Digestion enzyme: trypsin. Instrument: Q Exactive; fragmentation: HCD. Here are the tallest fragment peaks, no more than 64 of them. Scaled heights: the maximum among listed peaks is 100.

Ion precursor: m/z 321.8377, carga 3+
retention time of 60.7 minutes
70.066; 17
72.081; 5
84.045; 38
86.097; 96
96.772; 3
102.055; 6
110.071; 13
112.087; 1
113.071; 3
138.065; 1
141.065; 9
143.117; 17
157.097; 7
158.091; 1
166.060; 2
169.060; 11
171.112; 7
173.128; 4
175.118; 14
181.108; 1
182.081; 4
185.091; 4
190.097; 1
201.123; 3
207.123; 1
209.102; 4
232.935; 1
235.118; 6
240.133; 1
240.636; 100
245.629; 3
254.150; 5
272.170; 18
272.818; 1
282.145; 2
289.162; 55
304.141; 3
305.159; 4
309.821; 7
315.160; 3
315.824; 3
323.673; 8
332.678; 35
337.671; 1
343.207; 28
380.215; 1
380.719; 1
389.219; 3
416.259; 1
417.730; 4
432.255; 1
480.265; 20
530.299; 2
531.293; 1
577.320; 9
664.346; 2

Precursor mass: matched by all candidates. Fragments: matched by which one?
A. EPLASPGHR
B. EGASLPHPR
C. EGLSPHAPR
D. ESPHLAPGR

Option: C; peptide: EGLSPHAPR.

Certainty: secure
Interpreted peaks:
| m/z | ion |
|---|---|
| 70.066 | imm P |
| 84.045 | imm E-H2O |
| 86.097 | imm L/I |
| 102.055 | a1 |
| 110.071 | imm H |
| 112.087 | imm R-NH3 |
| 143.117 | internal GL-CO |
| 157.097 | internal SP-CO |
| 158.091 | y1-NH3 |
| 169.060 | b2-H2O |
| 171.112 | internal GL |
| 173.128 | internal LS-CO |
| 175.118 | y1 |
| 181.108 | internal HA-CO |
| 185.091 | internal SP |
| 201.123 | internal LS |
| 207.123 | internal PH-CO |
| 209.102 | internal HA |
| 235.118 | internal PH |
| 240.636 | y4++ |
| 272.170 | y2 |
| 282.145 | b3-H2O |
| 289.162 | y5++ |
| 323.673 | y6-H2O++ |
| 332.678 | y6++ |
| 343.207 | y3 |
| 380.215 | y7-H2O++ |
| 389.219 | y7++ |
| 417.730 | y8++ |
| 480.265 | y4 |
| 577.320 | y5 |
| 664.346 | y6 |